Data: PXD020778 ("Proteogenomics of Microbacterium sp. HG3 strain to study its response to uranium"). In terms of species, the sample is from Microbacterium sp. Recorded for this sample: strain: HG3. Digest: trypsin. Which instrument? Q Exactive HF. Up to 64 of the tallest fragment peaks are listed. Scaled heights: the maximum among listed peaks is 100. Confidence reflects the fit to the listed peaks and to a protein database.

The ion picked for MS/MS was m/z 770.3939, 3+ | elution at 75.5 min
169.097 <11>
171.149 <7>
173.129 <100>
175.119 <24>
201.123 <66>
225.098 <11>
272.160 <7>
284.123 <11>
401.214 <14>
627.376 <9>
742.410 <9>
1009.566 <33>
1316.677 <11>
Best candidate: TVAPDAIGMHSGYPAVDLLPER [90%]
Theoretical neutral mass: 2308.1522 Da; Share of listed intensity explained: 98%; Bond coverage: 8 of 21; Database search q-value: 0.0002; Order not shown by the fragments: T1-V2, P4-H10, S11-Y13, P14-V16, P20-E21
Annotated peaks:
  169.097 int(AP)
  173.129 a2
  175.119 y1
  201.123 b2
  225.098 int(HS)
  272.160 b3
  284.123 int(APD)
  401.214 y3
  627.376 y5
  742.410 y6
  1009.566 y9
  1316.677 y12